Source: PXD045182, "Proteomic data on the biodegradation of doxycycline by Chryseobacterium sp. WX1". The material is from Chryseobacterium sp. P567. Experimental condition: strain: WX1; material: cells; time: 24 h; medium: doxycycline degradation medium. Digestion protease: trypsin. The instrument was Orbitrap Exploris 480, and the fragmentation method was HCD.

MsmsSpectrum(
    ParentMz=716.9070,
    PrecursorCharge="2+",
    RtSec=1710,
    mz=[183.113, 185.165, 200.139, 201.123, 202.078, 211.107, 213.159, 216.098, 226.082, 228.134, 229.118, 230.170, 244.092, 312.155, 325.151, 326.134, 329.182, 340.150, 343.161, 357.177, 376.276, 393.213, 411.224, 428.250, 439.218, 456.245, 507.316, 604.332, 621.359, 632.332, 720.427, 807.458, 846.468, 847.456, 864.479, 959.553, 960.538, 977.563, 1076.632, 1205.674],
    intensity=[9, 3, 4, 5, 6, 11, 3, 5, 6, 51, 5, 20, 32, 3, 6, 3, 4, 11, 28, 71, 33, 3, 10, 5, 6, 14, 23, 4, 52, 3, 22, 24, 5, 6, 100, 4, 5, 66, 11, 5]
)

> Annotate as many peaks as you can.
185.17 = VL-28 internal; 200.14 = a2; 201.12 = EV-28 internal; 211.11 = b2-17; 213.16 = VL internal; 216.10 = NE-28 internal; 226.08 = NE-18 internal; 228.13 = b2; 229.12 = EV internal; 230.17 = whole tag; 244.09 = NE internal; 325.15 = NEV-18 internal; 329.18 = a3; 340.15 = b3-17; 343.16 = NEV internal; 357.18 = b3; 376.28 = y1; 428.25 = a4; 439.22 = b4-17; 456.25 = b4; 507.32 = y2; 604.33 = y3-17; 621.36 = y3; 720.43 = y4; 807.46 = y5; 846.47 = y6-18; 847.46 = y6-17; 864.48 = y6; 959.55 = y7-18; 960.54 = y7-17; 977.56 = y7; 1076.63 = y8; 1205.67 = y9

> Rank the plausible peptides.
INEVLGSVNMK(tmt) (99%)

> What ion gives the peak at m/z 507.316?
Identity of m/z 507.316: y2 - the last 2 residues (MK), charge 1+.